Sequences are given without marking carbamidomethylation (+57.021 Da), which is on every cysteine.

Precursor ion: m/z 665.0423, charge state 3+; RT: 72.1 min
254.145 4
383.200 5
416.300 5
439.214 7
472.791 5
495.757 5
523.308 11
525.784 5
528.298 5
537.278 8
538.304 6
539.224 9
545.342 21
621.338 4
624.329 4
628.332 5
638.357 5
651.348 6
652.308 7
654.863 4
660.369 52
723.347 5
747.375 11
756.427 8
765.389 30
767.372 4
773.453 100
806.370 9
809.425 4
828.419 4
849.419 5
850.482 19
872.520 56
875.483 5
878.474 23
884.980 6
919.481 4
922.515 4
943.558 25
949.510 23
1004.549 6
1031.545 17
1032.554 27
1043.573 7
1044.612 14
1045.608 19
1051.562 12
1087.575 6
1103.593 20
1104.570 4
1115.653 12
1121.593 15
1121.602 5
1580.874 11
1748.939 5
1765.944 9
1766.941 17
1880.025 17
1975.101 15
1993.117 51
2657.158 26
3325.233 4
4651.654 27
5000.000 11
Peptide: LLDAHTNIATAVLDEIKR, 99%
Modifications: none
Calculated mass: 1992.1004 Da
Share of listed intensity explained: 66%
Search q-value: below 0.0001
Neutral mass: 1992.105 Da
Residues the ladder does not order: D3-A4, H5-T6, I16-R18
Fragment matches: 773.453 is y6, 872.520 is y7, 660.369 is y5, 1993.117 is p, 765.389 is b7, 1032.554 is b10-H2O, 943.558 is y8, 949.510 is b9, 878.474 is b8, 545.342 is y4, 1103.593 is b11-H2O, 850.482 is a8, 1766.941 is y16, 1880.025 is y17, 1121.593 is b11, 1044.612 is y9, 1115.653 is y10, 747.375 is b7-H2O, 1580.874 is y14, 756.427 is y6-NH3, 651.348 is b6, 525.784 is b10²⁺, 383.200 is b7²⁺, 1748.939 is y16-H2O, 416.300 is y3, 1104.570 is b11-NH3

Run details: The sample under study is from Adineta vaga. Peptides were produced with trypsin as the protease. MS used: timsTOF Pro.